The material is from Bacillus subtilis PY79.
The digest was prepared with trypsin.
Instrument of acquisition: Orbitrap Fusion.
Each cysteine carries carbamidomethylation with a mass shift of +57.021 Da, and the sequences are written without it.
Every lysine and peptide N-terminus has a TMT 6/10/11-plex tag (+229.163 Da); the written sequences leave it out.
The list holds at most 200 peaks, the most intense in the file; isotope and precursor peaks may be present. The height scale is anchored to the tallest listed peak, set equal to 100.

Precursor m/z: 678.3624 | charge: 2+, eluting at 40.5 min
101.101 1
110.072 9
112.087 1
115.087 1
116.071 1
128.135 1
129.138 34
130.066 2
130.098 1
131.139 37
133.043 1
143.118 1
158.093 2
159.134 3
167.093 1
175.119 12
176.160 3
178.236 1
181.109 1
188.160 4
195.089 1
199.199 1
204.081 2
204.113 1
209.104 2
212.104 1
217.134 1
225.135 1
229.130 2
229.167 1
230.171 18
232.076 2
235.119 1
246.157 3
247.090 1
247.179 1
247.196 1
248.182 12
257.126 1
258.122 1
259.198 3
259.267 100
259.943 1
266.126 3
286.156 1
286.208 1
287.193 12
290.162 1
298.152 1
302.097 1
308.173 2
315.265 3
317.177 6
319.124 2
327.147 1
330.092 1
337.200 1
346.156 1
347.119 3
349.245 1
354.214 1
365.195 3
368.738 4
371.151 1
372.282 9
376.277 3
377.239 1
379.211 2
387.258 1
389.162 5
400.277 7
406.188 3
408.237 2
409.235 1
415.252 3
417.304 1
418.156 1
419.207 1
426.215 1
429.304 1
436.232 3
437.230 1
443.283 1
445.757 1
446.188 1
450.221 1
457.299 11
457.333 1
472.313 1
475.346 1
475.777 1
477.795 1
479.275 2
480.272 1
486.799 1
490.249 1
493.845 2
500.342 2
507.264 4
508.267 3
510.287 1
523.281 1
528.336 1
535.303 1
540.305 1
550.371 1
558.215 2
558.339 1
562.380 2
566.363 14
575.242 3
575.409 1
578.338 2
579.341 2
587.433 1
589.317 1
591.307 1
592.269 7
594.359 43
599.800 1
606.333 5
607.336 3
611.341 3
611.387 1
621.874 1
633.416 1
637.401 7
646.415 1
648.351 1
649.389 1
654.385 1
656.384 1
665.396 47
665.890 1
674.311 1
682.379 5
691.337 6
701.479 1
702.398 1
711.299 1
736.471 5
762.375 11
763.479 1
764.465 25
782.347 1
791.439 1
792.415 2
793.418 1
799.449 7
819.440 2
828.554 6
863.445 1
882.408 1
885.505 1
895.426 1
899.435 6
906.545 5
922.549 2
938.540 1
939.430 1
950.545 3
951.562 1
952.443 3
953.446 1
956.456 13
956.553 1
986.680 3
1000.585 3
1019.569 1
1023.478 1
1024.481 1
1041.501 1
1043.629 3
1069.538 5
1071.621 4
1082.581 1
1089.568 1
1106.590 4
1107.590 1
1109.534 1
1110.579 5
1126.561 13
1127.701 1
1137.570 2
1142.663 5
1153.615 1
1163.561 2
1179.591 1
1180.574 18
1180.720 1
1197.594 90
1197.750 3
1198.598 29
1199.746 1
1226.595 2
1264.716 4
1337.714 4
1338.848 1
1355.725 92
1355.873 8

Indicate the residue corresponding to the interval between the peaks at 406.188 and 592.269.
The gap is 186.081, which matches tryptophan (W), residue mass 186.079.

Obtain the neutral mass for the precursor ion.
1354.710 Da, where the mass equals 2 times (m/z − 1.00728).

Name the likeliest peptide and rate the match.
  GLGHAVWCAR - 99%

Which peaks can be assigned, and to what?
1355.725 precursor+ | 665.396 b5+ | 594.359 b4+ | 131.139 reporter | 129.138 reporter | 764.465 b6+ | 230.171 intact tag | 566.363 a4+ | 956.456 y8+ | 175.119 y1+ | 287.193 b1+ | 762.375 y6+ | 457.299 b3+ | 110.072 imm. H | 372.282 a2+ | 637.401 a5+ | 592.269 y4+ | 400.277 b2+ | 899.435 y7+ | 691.337 y5+ | 1110.579 b8+ | 1069.538 y9+ | 389.162 y3-NH3+ | 736.471 a6+ | 575.242 y4-NH3+ | 406.188 y3+ | 266.126 internal GHA | 246.157 y2+ | 259.198 a1+ | 950.545 b7+ | 365.195 internal GHAV | 158.093 y1-NH3+ | 308.173 internal LGH | 922.549 a7+ | 229.130 y2-NH3+ | 379.211 internal LGHA | 1082.581 a8+ | 446.188 internal VWC | 418.156 internal WCA | 429.304 a3+ | 475.777 b7++ | 112.087 imm. R-NH3 | 939.430 y8-NH3+ | 674.311 y5-NH3+ | 882.408 y7-NH3+ | 133.043 imm. C(cam) | 450.221 y7++ | 128.135 reporter | 591.307 b9++

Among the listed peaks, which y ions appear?
y1, y2, y3, y4, y5, y6, y7, y8 and y9.

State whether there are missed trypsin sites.
It has none.